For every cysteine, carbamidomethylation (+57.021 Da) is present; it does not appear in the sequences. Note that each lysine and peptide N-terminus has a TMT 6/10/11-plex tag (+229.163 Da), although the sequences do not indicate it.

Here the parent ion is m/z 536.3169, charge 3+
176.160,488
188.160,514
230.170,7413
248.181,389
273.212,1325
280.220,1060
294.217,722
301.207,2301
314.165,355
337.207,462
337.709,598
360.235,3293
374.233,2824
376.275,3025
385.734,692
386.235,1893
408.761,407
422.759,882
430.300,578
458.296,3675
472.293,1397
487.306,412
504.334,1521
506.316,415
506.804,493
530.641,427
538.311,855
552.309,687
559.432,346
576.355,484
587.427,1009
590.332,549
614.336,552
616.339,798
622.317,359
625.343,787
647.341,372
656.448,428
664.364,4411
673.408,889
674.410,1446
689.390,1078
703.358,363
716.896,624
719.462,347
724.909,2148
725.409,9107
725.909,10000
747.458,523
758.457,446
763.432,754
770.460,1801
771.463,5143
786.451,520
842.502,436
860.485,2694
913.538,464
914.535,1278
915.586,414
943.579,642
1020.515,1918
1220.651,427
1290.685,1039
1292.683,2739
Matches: {"KCPVCQK": "near certain, 99%"}
Monoisotopic mass: 1605.9303 Da
Precursor error: -0.9 ppm
Matched intensity: 35%
Backbone bonds with an ion: 6 of 6
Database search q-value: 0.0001
Order not shown by the fragments: none
Annotation: 376.275 -> y1 +K, 504.334 -> y2 +Q, 664.364 -> y3 +C, 763.432 -> y4 +V, 860.485 -> y5 +P, 1020.515 -> y6 +C, 587.427 -> b1 +K, 294.217 -> b1^2, 747.458 -> b2 +C, 374.233 -> b2^2, 422.759 -> b3^2 +P, 943.579 -> b4 +V, 472.293 -> b4^2, 552.309 -> b5^2 +C, 616.339 -> b6^2 +Q, 487.306 -> y2-NH3, 647.341 -> y3-NH3, 559.432 -> a1, 719.462 -> a2, 915.586 -> a4, 530.641 -> parent-NH3^3, 230.170 -> whole tag

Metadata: The sample comes from Mus musculus. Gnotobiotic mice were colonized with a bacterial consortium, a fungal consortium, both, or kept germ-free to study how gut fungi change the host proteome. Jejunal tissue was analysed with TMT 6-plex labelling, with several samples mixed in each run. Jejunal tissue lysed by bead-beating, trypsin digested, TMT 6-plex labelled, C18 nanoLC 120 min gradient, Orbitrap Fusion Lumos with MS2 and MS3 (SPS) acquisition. Sample conditions: material: jejunal tissue. Digestion of the proteins employed trypsin. Mass spectrometer: Orbitrap Fusion Lumos. Fragmentation method: HCD.